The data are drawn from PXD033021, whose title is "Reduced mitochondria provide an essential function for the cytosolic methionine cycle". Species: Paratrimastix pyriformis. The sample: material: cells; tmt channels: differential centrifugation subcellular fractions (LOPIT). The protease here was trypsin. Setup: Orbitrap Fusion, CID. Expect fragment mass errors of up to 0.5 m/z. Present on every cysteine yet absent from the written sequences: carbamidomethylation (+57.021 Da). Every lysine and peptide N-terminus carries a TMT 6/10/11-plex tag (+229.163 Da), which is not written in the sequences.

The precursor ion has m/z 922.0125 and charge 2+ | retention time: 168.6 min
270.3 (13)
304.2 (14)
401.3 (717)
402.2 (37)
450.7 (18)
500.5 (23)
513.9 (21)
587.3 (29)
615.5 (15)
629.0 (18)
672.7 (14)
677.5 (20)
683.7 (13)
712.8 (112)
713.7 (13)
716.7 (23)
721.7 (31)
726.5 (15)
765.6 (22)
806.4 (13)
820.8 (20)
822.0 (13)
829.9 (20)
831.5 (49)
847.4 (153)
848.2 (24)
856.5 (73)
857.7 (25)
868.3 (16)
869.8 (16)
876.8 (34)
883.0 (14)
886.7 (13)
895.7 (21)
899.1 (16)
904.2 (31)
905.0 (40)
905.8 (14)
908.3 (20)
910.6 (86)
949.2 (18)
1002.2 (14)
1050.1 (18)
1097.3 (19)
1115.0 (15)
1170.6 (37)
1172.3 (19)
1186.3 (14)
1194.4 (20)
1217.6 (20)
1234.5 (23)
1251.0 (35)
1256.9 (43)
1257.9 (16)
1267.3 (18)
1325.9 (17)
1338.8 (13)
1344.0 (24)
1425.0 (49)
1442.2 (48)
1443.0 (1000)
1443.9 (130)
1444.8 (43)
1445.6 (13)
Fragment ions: [(401.3, "y4"), (500.5, "y5"), (587.3, "y6"), (1256.9, "b10"), (1344.0, "b11"), (1443.0, "b12"), (1425.0, "b12-H2O"), (712.8, "a5"), (402.2, "y4 isotope"), (1257.9, "b10 isotope"), (1443.9, "b12 isotope")]
Best candidate: VLALNGASDWSVPTAL, 90%
Molecular formula: C81[13C]4H136N19[15N]O25; Calculated monoisotopic mass: 1842.0090 Da; Mass error: +0.8 ppm; Explained intensity: 61%; Backbone bonds with an ion: 3 of 15; Protein match: Uncharacterized protein (PAPYR_6508, A0ABQ8UHC5); Residues: 310-325; Measured neutral mass: 1842.010 Da; Specificity: one end was not made by the enzyme; Residues whose order the peaks leave open: V1-W10, P13-L16